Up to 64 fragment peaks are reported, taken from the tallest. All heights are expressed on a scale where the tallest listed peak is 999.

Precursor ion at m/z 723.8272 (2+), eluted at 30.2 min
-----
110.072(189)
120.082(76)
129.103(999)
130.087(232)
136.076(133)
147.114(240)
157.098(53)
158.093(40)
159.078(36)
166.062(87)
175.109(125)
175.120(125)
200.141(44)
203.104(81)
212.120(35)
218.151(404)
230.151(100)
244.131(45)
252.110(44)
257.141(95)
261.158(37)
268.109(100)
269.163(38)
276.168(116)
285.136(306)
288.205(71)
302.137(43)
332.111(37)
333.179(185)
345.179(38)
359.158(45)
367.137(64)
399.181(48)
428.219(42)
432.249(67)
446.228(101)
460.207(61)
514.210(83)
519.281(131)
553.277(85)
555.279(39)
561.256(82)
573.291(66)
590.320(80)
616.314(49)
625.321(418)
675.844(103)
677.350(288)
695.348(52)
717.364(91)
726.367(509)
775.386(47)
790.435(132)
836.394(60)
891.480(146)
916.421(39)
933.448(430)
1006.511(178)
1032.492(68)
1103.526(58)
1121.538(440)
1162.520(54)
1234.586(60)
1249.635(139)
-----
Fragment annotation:
| m/z | ion |
|---|---|
| 175.12 | y1 +R |
| 553.28 | y4 +YTN |
| 836.39 | y7 +PAD |
| 933.45 | y8 +P |
| 1162.52 | y10 +ND |
| 285.14 | b2 +FH |
| 399.18 | b3 +N |
| 514.21 | b4 +D |
| 158.09 | y1-NH3 |
| 916.42 | y8-NH3 |
| 257.14 | a2 |
| 367.14 | internal-HND |
| 110.07 | immonium H |
| 120.08 | immonium F |
| 136.08 | immonium Y |
Suggested sequence: FHNDPPADYTNR [99%]
Chemical formula: C63H87N19O21
Precursor error: +5.2 ppm
Bond coverage: 6 of 11
Protein match: Ubiquinone biosynthesis monooxygenase COQ6, mitochondrial (COQ6, Q5AHZ4)
Position in protein: 59-70
Taxon: Candida albicans
Measured neutral mass: 1445.640 Da
Residues the ladder does not order: F1-H2, P6-D8, Y9-N11

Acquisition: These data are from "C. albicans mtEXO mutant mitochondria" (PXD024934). Source species: Candida albicans. The sample: material: isolated mitochondria; extract: FASP trypsin digest. The peptides come from proteins digested with trypsin. Acquired on LTQ Orbitrap Elite with HCD.